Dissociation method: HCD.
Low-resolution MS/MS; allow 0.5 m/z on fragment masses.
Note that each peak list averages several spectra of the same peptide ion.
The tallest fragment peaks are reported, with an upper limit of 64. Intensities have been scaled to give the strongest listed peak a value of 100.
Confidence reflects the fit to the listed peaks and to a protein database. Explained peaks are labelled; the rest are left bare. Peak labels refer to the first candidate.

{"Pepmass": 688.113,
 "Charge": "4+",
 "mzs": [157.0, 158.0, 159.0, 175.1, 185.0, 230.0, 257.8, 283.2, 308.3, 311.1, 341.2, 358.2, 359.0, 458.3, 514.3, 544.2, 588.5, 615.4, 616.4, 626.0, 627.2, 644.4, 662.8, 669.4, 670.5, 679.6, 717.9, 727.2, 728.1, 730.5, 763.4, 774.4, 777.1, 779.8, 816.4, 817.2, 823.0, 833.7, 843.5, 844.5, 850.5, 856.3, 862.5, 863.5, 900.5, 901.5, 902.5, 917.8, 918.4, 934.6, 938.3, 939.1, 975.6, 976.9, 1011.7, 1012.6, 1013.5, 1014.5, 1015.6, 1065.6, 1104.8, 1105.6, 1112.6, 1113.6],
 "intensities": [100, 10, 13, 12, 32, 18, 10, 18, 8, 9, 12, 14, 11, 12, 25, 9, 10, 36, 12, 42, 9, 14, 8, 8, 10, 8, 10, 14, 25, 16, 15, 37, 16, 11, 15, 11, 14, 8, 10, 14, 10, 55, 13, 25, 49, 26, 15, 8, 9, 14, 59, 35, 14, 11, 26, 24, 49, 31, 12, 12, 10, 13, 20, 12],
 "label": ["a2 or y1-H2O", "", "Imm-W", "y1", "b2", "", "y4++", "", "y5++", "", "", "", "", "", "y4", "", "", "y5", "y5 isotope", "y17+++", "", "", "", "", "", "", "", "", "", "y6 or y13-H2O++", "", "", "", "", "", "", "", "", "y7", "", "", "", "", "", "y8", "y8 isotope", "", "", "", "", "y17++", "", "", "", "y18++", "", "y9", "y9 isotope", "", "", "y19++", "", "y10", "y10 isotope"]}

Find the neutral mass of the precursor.
2748.423 Da. Working: subtract the proton mass 1.00728 from the m/z, then multiply by 4.

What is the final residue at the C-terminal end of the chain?
Residue: arginine (R).

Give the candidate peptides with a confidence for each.
AITQQWFPGKDEVHVIGLDTPLER, very high

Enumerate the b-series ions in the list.
b2.

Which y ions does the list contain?
y1, y4, y5, y7, y8, y9, y10, y17, y18 and y19.

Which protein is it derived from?
Flagellar biosynthesis protein FlhA (flhA, P76298), residues 585 to 608.

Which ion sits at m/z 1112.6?
The peak at m/z 1112.6 belongs to y10, i.e. the last 10 residues (VIGLDTPLER), charge 1+.